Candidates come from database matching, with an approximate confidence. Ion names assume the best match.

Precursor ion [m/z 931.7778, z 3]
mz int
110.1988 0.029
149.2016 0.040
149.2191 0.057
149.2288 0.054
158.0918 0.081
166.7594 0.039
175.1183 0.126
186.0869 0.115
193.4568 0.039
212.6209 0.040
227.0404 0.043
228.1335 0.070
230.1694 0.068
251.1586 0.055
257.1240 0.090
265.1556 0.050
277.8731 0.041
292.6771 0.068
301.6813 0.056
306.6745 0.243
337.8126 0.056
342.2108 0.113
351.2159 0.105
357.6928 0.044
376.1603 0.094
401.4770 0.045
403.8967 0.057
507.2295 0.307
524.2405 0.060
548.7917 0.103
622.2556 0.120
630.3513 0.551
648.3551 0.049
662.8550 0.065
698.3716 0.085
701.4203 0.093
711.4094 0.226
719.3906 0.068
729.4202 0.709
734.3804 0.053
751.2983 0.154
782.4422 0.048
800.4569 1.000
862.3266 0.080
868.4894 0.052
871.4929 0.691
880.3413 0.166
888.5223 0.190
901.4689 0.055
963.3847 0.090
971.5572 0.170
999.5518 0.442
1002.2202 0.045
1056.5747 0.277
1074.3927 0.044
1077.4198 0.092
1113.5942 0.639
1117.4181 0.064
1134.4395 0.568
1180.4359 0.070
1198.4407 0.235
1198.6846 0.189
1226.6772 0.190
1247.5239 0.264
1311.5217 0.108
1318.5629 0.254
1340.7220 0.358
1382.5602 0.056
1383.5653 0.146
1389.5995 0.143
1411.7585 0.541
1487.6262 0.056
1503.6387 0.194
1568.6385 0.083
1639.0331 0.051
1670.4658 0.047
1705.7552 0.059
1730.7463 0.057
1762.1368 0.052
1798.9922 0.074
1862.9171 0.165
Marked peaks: {"y1-NH3": 158.0918, "y1": 175.1183, "internal-QG": 186.0869, "internal-IN": 228.1335, "internal-AQG": 257.1240, "b2++": 265.1556, "b3-H2O++": 306.6745, "y3": 507.2295, "b9-NH3++": 548.7917, "y4": 622.2556, "b3": 630.3513, "a4": 701.4203, "b4-H2O": 711.4094, "b4": 729.4202, "y5": 751.2983, "b5-H2O": 782.4422, "b5": 800.4569, "y6-H2O": 862.3266, "b6": 871.4929, "y6": 880.3413, "a7": 971.5572, "b7": 999.5518, "b8": 1056.5747, "y8-CH4SO": 1077.4198, "b9": 1113.5942, "y9-CH4SO": 1134.4395, "y9-H2O": 1180.4359, "y9": 1198.4407, "a10": 1198.6846, "b10": 1226.6772, "y10-CH4SO": 1247.5239, "y10": 1311.5217, "y11-CH4SO": 1318.5629, "b11": 1340.7220, "y11": 1382.5602, "y12-CH4SO": 1389.5995, "b12": 1411.7585, "y13-CH4SO": 1503.6387}
Shortlist:
* [+304.2071]-SHTVAAQGGINAALGNM[+15.9949]EEDNW[+31.9898]R, 0.90
Modifications: a TMTpro tag on the N-terminus, oxidation on M17 and dioxidation on W22; Precursor mass error: +0.3 ppm; Intensity explained: 77%; Source protein: Succinate dehydrogenase [ubiquinone] flavoprotein subunit, mitochondrial (Sdha, Q8K2B3); Organism: Mus musculus; Neutral mass: 2792.312 Da; Order not shown by the fragments: S1-H2, G15-M17, N21-W22

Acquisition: Source organism: Mus musculus. Proteomic atlas of aging across eight mouse tissues (aorta, brain, heart, kidney, liver, lung, gastrocnemius muscle, abdominal skin) from male mice aged 6, 15, 24 and 30 months, with 4 biological replicates per age. Whole-tissue lysates and, for five tissues, a low-soluble protein-enriched fraction were analysed with TMT16plex labelling, so each multiplexed run combines all ages. Recorded for this sample: strain: C57BL/6J; genotype: wild type; mixed in run: ages 6, 15, 24 and 30 months. Cleaved with trypsin. Analysis was carried out on Orbitrap Fusion Lumos.